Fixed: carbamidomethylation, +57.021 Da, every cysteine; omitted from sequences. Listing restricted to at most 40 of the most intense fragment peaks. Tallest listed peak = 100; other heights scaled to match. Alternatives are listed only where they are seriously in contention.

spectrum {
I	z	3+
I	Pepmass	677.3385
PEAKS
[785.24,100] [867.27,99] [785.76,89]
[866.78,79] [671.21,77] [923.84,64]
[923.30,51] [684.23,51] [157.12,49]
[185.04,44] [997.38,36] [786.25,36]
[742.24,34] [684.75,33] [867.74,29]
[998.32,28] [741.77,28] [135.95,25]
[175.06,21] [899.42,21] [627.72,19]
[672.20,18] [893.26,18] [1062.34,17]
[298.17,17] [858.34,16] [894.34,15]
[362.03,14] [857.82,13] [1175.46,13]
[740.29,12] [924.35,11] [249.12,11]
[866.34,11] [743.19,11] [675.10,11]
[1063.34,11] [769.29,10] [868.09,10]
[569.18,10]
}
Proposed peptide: ALLYSDITRPGGN(+0.98)MYTTR (prob. 95%)
Chemical formula: C88H140N24O29S; Monoisotopic mass: 2028.9939 Da; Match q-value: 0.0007; Protein match: Allophycocyanin, beta subunit (Tery_3649, Q10YG1); Position in protein: 59-76; Species: Trichodesmium erythraeum; Precursor neutral mass: 2028.994 Da
Matched peaks: 175.06 [y(1)], 671.21 [y(5)], 786.25 [y(6)], 997.38 [y(9)], 627.72 [y(11)^2], 684.23 [y(12)^2], 742.24 [y(13)^2], 785.24 [y(14)^2], 867.27 [y(15)^2], 923.84 [y(16)^2], 185.04 [b(2)], 298.17 [b(3)], 769.29 [y(6)-NH3], 857.82 [y(15)-H2O^2], 157.12 [a(2)], 135.95 [imm(Y)], 672.20 [y(5) isotope], 998.32 [y(9) isotope]

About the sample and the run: Sampled organism(s): Trichodesmium erythraeum IMS101. Conditions of this sample: strain: IMS101. Proteolysis was carried out with trypsin. Note that the instrument was Orbitrap Fusion. MS2 resolution: low (0.5 m/z tolerance).